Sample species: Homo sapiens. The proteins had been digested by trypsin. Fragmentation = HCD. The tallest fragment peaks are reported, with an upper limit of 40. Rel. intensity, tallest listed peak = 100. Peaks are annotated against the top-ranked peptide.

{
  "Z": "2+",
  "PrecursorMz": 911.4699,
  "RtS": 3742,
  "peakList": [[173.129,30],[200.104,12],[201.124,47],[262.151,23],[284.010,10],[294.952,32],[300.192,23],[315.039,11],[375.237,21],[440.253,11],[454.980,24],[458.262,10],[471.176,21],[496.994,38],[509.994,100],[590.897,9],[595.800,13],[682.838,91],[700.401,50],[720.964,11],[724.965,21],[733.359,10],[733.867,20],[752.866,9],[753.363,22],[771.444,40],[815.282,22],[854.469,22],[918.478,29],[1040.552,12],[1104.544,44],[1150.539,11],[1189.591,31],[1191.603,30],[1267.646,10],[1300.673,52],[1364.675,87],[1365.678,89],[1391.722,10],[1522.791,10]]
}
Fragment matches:
- 262.151: y2
- 375.237: y3
- 700.401: y6
- 771.444: y7
- 918.478: y8
- 1104.544: y9
- 1364.675: y11
- 682.838: y11^2+
- 733.359: y12^2+
- 201.124: b2
- 300.192: b3
- 458.262: b5
- 854.469: y8-CH4SO
- 1040.552: y9-CH4SO
- 1300.673: y11-CH4SO
- 752.866: y13-H2O^2+
- 753.363: y13-NH3^2+
- 440.253: b5-H2O
- 173.129: a2
- 1365.678: y11 M+1
Match: SLVGTPYWM[Oxidation]APEVISR (almost certain)
Mods: oxidation on M9
Elemental formula: C83H128N20O24S
Calculated mass: 1820.9131 Da
Intensity explained: 62%
Backbone bonds with an ion: 10 of 15
Precursor neutral mass: 1820.925 Da